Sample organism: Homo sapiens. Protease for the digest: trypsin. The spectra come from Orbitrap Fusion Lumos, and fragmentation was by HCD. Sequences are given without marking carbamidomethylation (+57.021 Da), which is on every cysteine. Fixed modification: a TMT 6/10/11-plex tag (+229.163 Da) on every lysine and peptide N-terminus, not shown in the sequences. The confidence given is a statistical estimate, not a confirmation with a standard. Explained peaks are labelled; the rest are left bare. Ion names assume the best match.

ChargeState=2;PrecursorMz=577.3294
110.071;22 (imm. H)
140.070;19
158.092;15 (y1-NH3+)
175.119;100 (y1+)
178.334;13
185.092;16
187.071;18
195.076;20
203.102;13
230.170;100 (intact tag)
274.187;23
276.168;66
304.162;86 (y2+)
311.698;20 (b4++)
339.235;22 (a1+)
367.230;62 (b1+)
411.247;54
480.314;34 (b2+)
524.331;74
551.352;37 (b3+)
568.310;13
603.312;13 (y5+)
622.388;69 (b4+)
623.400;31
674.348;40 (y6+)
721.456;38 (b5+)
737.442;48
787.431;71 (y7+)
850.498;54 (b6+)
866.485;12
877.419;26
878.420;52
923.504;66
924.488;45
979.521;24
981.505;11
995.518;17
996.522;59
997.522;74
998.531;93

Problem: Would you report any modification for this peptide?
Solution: No modifications to list.

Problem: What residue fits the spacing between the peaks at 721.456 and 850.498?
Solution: The separation is 129.042, consistent with glutamate (E) at residue mass 129.043.

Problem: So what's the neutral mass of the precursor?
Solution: By the relation M = (m/z − 1.00728) × 2, M is 1152.644 Da.

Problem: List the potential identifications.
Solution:
1. HLAAVEER, 0.99

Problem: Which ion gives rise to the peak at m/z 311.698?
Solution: The ion b4++ gives the peak at m/z 311.698; it corresponds to the first 4 residues (HLAA), charge 2+.